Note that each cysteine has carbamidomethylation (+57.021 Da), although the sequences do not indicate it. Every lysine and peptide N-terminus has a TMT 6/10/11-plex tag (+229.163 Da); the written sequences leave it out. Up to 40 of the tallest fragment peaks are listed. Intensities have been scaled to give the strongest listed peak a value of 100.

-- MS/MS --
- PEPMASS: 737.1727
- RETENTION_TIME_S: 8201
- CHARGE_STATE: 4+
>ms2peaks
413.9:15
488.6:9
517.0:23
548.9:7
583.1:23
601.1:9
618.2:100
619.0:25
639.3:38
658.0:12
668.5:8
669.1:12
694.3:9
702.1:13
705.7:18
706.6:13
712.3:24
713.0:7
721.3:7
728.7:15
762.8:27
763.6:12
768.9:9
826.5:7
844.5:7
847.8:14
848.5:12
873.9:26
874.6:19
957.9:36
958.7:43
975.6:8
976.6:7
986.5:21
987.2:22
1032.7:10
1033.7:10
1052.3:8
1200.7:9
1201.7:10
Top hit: SLNAASAMGPAPLISTPPSRPPQVK [high]
Modifications: only the fixed ones
Elemental formula: C125[13C]8H223N33[15N]2O37S
Monoisotopic mass: 2944.6574 Da
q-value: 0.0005
Protein's organism: Homo sapiens
Measured neutral mass: 2944.662 Da
Residues whose order the peaks leave open: S1-N3, A4-A7, P10-A11, P12-L13, S15-T16, P17-K25
Explained peaks: 618.2 (y9++), 658.0 (y17+++), 762.8 (b14++), 768.9 (y12++), 826.5 (b7-H2O+), 844.5 (b7+), 873.9 (y14++), 957.9 (y16++), 975.6 (b8+), 986.5 (y17++), 1032.7 (b9+), 1200.7 (b11+), 1201.7 (y22++)

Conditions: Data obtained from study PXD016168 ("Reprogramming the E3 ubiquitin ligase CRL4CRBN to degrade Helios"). Organism(s): Homo sapiens. Recorded for this sample: run type: fraction series; strain: Jurkat; material: cells; health: T-cell acute lymphoblastic leukemia cell line; time: 4 hours; tmt channels: vehicle (DMSO) x3, ALV1 1 µM, ALV2 1 µM; fraction: 16. The peptides come from proteins digested with trypsin. Fragmentation was carried out by CID, with Orbitrap Fusion Lumos as the instrument. Fragment m/z values are accurate only to about 0.5.